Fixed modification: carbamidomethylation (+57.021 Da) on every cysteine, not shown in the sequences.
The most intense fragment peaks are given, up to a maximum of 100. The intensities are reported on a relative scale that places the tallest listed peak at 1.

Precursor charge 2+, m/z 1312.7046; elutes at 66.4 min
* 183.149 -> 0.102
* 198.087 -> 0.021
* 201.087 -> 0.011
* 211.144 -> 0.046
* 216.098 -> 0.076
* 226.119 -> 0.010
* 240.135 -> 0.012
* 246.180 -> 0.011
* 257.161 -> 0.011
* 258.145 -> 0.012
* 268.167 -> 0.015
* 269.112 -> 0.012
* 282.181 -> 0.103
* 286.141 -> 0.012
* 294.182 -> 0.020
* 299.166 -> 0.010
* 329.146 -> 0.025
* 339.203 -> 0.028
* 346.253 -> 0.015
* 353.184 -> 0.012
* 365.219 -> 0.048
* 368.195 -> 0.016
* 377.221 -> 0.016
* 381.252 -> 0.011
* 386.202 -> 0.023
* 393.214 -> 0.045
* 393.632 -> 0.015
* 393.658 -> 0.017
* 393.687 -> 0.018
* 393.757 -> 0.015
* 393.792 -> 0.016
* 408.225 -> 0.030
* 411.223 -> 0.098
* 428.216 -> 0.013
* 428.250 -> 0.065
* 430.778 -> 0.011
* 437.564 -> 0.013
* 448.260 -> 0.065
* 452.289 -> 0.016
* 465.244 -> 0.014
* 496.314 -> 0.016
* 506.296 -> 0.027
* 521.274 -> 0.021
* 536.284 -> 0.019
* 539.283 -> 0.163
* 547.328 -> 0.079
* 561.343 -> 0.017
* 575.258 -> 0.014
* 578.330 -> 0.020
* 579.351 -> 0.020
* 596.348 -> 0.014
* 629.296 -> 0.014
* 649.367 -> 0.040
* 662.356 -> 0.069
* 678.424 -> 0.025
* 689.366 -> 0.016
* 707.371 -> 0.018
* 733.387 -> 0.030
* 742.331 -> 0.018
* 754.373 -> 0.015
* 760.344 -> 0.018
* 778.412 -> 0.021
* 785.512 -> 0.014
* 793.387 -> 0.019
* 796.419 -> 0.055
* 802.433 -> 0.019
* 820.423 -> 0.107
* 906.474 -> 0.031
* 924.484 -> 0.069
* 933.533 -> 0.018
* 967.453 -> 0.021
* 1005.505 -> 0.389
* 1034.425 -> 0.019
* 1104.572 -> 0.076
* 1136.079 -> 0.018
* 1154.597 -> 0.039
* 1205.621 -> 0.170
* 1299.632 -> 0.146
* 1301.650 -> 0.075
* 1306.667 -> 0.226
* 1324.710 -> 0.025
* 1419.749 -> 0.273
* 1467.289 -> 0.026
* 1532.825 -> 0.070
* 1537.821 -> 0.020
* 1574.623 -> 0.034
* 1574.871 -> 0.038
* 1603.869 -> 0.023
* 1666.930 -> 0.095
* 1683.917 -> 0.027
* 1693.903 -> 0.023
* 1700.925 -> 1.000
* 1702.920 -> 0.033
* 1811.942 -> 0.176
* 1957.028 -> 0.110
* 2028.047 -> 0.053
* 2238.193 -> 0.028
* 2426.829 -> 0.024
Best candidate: GLSQPIAEQPALLTTVGQSADVAMVK, 0.99
Mods: none
Precursor mass error: +2.1 ppm
Bond coverage: 19 of 25
Order not shown by the fragments: G1-S3, P5-I6, A7-E8, G17-Q18, V25-K26
Peak identities: internal PI-28 (183.15) | internal SQ-18 (198.09) | internal AE (201.09) | internal PI (211.14) | internal SQ (216.10) | internal QP (226.12) | b3-18 (240.14) | y2 (246.18) | b3 (258.15) | internal PIA (282.18) | internal ADV (286.14) | internal AEQ (329.15) | internal QPI (339.20) | b4-18 (368.20) | y3 (377.22) | b4 (386.20) | internal PIAE (411.22) | y4 (448.26) | b5-18 (465.24) | internal PALLT (496.31) | internal PIAEQ (539.28) | y5 (547.33) | b6-18 (578.33) | b6 (596.35) | b7-18 (649.37) | y6 (662.36) | y7 (733.39) | b8-18 (778.41) | b8 (796.42) | y16^2 (802.43) | y8 (820.42) | b9-18 (906.47) | b9 (924.48) | y10 (1005.51) | y11 (1104.57) | y12 (1205.62) | y13 (1306.67) | y14 (1419.75) | y15 (1532.83) | y16 (1603.87) | y17-17 (1683.92) | y17 (1700.93) | y18-17 (1811.94)

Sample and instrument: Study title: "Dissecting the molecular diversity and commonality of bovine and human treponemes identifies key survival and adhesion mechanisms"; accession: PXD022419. Sample details: organism: Treponema phagedenis; material: cell pellet. Digested with trypsin. Tandem mass spectra were obtained on Q Exactive.